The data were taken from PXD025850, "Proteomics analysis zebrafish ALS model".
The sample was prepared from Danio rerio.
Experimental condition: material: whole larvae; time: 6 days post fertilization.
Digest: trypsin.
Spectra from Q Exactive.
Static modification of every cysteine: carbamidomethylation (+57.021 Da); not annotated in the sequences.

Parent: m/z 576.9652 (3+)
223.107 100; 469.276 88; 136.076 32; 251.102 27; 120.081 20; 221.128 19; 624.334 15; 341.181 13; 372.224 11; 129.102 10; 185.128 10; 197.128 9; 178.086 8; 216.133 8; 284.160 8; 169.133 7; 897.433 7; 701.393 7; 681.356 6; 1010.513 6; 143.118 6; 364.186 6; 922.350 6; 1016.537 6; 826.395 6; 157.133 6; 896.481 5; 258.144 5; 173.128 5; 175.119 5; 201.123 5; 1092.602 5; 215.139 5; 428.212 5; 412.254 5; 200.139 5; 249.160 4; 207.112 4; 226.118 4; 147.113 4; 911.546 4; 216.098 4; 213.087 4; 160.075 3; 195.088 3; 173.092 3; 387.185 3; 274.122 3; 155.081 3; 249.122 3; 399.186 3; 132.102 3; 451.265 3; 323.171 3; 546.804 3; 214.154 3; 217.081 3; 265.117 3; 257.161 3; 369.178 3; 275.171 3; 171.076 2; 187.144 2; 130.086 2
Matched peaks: y1 147.113 | y2 275.171 | y3 372.224 | y4 469.276 | y6 681.356 | y6^2 341.181 | y8 896.481 | y10 1092.602 | y10^2 546.804 | b2 251.102 | b3 364.186 | y1-18 129.102 | y1-17 130.086 | y2-18 257.161 | y2-17 258.144 | y4-18 451.265 | a2 223.107 | internal-LA-28 157.133 | internal-PV-28 169.133 | internal-LA 185.128 | internal-PV 197.128 | internal-DP 213.087 | internal-SK 216.133 | internal-PQ 226.118 | internal-PVS 284.160 | internal-PPQ 323.171 | internal-LASD 387.185 | internal-SDPV 399.186 | internal-PVSK 412.254 | internal-SKPD 428.212 | internal-PVSKPD 624.334 | Imm-Y 136.076
Best match: SYLASDPVSKPDPPQK
Estimated confidence: 99%
Modifications: none | Backbone bonds with an ion: 9 of 15 | Protein match: Titin isoform X1 (ttn.1, A0AC58GHJ4) | Residues: 13069-13084 | Protein's organism: Danio rerio | Observed mass: 1727.874 Da